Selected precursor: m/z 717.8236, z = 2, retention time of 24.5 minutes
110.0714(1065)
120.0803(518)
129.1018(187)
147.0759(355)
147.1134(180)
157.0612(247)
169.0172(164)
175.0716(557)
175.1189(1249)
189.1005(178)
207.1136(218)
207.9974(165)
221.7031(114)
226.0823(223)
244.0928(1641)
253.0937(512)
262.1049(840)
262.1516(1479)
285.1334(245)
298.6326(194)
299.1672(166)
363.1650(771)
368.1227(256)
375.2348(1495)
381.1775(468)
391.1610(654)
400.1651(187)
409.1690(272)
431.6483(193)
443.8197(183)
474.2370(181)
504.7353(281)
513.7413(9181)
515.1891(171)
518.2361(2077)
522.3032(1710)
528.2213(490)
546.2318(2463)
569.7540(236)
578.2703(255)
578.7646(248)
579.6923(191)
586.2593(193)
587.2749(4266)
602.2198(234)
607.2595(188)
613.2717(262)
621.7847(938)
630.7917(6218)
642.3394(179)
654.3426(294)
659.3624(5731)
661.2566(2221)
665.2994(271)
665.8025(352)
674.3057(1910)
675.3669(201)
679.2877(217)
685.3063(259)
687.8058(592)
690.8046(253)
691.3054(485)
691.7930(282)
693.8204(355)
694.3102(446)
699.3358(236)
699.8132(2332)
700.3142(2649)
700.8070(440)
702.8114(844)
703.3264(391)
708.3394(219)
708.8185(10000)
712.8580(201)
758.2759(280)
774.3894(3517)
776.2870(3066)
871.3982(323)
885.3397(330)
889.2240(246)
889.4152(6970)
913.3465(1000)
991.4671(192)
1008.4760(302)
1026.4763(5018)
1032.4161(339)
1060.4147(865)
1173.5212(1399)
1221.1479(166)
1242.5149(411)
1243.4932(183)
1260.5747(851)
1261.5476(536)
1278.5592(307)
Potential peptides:
1. SSSFHDDHFLSR 99%
Formula: C62H87N19O21; Mass error: +0.2 ppm; Intensity explained: 81%; Bonds covered: 11 of 11; Precursor neutral mass: 1433.633 Da
Annotated peaks:
110.0714 imm. H
120.0803 imm. F
147.0759 a2+
157.0612 b2-H2O+
175.0716 b2+
175.1189 y1+
244.0928 b3-H2O+
253.0937 internal HD
262.1049 b3+
262.1516 y2+
285.1334 internal FH
368.1227 internal HDD
375.2348 y3+
381.1775 a4+
391.1610 b4-H2O+
409.1690 b4+
504.7353 y8-H2O++
513.7413 y8++
515.1891 internal FHDD
518.2361 a5+
522.3032 y4+
528.2213 b5-H2O+
546.2318 b5+
578.2703 y9-H2O++
578.7646 y9-NH3++
587.2749 y9++
621.7847 y10-H2O++
630.7917 y10++
642.3394 y5-NH3+
659.3624 y5+
661.2566 b6+
665.2994 y11-H2O++
665.8025 y11-H2O++ iso1
674.3057 y11++
708.8185 precursor-H2O++
758.2759 b7-H2O+
774.3894 y6+
776.2870 b7+
871.3982 y7-H2O+
889.4152 y7+
913.3465 b8+
1026.4763 y8+
1032.4161 a9+
1060.4147 b9+
1242.5149 b11-H2O+
1260.5747 y10+

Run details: The sample: run type: standard. Ions fragmented via HCD. Origin: chemical peptide synthesis.